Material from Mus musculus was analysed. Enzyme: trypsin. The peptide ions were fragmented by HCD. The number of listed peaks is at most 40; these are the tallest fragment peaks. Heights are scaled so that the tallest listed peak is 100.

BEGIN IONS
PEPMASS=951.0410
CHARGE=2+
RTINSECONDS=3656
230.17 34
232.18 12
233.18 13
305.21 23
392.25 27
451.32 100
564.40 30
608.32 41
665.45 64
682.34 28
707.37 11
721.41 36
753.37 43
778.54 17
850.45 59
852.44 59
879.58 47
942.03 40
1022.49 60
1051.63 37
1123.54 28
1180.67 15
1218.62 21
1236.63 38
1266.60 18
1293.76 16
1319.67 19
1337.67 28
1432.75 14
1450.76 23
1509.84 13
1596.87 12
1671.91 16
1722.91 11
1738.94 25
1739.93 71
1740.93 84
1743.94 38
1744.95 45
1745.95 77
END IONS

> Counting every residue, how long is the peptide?
The peptide has 12 residues.

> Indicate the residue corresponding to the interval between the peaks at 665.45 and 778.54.
It works out to 113.09, which fits leucine or isoleucine (L/I) (residue mass 113.08).

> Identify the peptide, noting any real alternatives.
[TMTpro]-SSELEGDTITLK[TMTpro] (almost certain)

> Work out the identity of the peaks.
451.32 (y1), 564.40 (y2), 665.45 (y3), 778.54 (y4), 879.58 (y5), 1051.63 (y7), 1180.67 (y8), 1293.76 (y9), 1509.84 (y11), 392.25 (b1), 608.32 (b3), 721.41 (b4), 850.45 (b5), 1022.49 (b7), 1123.54 (b8), 1236.63 (b9), 1337.67 (b10), 1450.76 (b11), 1218.62 (b9-H2O), 1319.67 (b10-H2O), 1432.75 (b11-H2O), 942.03 (prec-H2O++), 305.21 (whole tag)

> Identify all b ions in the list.
b1, b3, b4, b5, b7, b8, b9, b10 and b11.

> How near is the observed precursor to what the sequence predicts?
We calculate m/z 951.0398, so the error is +1.3 ppm.

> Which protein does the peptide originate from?
Serine/threonine-protein kinase MARK2 (Mark2, Q05512), residues 365 to 376.